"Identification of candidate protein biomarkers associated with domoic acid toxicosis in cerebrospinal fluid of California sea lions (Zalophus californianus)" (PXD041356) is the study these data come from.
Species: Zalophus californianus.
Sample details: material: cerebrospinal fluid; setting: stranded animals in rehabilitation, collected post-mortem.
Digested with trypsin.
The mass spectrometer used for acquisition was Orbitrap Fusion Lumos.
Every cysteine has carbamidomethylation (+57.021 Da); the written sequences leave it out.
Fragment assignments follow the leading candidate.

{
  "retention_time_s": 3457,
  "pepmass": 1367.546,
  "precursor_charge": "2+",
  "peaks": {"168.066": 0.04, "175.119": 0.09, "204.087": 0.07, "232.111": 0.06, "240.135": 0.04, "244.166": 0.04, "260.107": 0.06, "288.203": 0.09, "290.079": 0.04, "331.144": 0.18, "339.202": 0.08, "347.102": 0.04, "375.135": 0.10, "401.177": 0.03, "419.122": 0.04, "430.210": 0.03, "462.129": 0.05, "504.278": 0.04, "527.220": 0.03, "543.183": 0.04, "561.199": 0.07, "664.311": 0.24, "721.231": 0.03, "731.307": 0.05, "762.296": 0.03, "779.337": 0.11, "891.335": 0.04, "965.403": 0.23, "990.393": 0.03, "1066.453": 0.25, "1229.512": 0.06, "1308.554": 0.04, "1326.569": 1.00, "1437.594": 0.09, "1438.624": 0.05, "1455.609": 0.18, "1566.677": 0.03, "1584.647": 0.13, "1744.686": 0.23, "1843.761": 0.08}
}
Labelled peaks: {"175.12": "y1 +R", "288.20": "y2 +L", "504.28": "y4 +SE", "664.31": "y5 +C", "779.34": "y6 +D", "965.40": "y8 +GE", "1066.45": "y9 +T", "1229.51": "y10 +Y", "1326.57": "y11 +P", "1455.61": "y12 +E", "1584.65": "y13 +E", "1744.69": "y14 +C", "1843.76": "y15 +V", "331.14": "b3 +GLC", "430.21": "b4 +V", "731.31": "b7 +DGE", "891.34": "b8 +C", "990.39": "b9 +V", "1308.55": "y11-H2O", "1437.59": "y12-H2O", "232.11": "int CV-CO", "260.11": "int CV", "290.08": "int EC", "347.10": "int GEC", "375.14": "int CVD", "419.12": "int CEE", "462.13": "int DGEC"}
Assignment: GLCVDGECVCEEPYTGEDCSELR
Est. probability: 99%
Runners-up: none
Modifications: only the fixed ones; Cleavages seen: 16 of 22; Protein's organism: Zalophus californianus; Measured neutral mass: 2733.077 Da